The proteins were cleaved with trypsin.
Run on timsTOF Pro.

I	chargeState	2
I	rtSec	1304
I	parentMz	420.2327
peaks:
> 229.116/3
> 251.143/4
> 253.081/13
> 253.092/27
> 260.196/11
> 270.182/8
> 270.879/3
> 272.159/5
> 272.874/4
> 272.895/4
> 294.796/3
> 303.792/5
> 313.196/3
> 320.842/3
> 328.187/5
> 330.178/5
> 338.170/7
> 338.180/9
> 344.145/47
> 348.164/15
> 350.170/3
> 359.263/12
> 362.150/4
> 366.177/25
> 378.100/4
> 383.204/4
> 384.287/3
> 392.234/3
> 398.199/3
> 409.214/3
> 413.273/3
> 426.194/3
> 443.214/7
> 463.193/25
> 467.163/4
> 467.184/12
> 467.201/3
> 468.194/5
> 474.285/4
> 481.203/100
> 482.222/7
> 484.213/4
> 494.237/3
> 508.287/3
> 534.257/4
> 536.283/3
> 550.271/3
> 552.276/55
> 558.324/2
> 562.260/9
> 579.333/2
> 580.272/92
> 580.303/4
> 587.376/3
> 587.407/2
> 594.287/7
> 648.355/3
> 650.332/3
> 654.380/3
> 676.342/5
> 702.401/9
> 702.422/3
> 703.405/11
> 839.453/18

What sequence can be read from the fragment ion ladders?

The precursor is at m/z 420.2327, its charge is 2+, and its neutral mass is 838.451 Da.

y series (read from the C-terminus; start 19.018, water plus a proton):
y2 260.196: +241.178 = a gap that may be K + L/I (this step gives no order)
y3 359.263: +99.067 = V
y4 474.285: +115.022 = D
y5 587.376: +113.091 = L/I
y6 702.401: +115.025 = D
Interval from the last y ion to the full peptide (MH+): 137.06 = H

From a start of one proton (1.007), the b ions read from the N-terminal end:
b2 253.092: +252.085 = a gap that may be D + H (this step gives no order)
b3 366.177: +113.085 = L/I
b4 481.203: +115.026 = D
b5 580.272: +99.069 = V
Between the last b ion and the whole peptide (MH+ - H2O): 241.18 = a gap that may be K + L/I (this step gives no order)

Combined: HDLDV(241.178 Da). These steps give only the mass of each gap. L stands for leucine or isoleucine, which have the same mass.

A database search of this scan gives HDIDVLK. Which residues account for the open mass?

241.178 = LK (calculated 241.179)
Total: 838.455 Da calculated, 838.451 Da from the precursor.

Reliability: confident, 98%
Explained peaks:
229.116: internal DI
253.092: b2
260.196: y2
328.187: internal IDV
338.180: a3
344.145: internal DID
348.164: b3-H2O
359.263: y3
366.177: b3
443.214: internal DIDV
463.193: b4-H2O
474.285: y4
481.203: b4
552.276: a5
562.260: b5-H2O
580.272: b5
587.376: y5
702.401: y6